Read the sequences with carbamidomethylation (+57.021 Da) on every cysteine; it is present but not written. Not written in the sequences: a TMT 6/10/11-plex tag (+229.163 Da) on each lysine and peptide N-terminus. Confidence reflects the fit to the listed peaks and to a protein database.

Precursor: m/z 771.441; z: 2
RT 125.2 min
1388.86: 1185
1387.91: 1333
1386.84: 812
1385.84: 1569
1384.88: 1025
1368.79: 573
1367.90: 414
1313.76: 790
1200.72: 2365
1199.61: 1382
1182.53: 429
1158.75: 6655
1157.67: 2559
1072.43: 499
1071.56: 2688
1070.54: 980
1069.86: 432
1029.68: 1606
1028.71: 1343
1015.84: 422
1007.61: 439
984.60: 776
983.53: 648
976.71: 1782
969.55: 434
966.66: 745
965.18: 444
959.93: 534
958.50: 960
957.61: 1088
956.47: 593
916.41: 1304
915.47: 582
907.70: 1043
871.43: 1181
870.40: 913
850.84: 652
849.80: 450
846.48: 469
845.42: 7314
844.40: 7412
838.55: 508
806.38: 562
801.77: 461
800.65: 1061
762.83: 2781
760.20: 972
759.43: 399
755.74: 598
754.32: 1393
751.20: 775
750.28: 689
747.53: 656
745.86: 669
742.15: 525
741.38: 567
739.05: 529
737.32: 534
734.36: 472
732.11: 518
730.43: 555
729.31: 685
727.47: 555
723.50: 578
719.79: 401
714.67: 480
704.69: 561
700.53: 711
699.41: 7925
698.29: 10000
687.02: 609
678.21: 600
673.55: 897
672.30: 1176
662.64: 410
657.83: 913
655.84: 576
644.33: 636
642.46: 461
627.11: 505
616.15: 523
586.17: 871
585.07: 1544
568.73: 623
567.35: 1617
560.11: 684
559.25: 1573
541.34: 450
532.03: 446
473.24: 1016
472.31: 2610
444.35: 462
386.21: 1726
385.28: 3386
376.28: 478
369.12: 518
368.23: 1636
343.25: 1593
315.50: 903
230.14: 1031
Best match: IESLGDALEPLR 99%
Mods: only the fixed ones; Molecular formula: C65[13C]4H117N16[15N]O22; Bond coverage: 9 of 11; Precursor neutral mass: 1540.867 Da; Stretches of unproven order: G5-D6, P10-L11
Fragment assignments: b1 343.25, y3-NH3 368.23, y3-NH3 M+1 369.12, y3 385.28, a2 444.35, b2 472.31, b2 M+1 473.24, b3-H2O 541.34, b3 559.25, b3 M+1 560.11, a4 644.33, b4 672.30, y6 698.29, b6 844.40, y8 870.40, b7 915.47, y9 983.53, b8 1028.71, y10 1070.54, b9 1157.67, y11-NH3 1182.53, y11 1199.61, b11 1367.90

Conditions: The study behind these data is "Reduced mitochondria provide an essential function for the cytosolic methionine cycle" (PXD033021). Origin (species): Paratrimastix pyriformis. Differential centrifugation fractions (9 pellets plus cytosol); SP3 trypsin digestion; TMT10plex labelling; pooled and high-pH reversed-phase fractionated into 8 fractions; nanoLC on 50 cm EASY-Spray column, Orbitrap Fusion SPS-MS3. Sample conditions: material: cells; tmt channels: differential centrifugation subcellular fractions (LOPIT). Peptides were generated by digestion with trypsin. Acquired on Orbitrap Fusion with CID. Fragment m/z values are accurate only to about 0.5.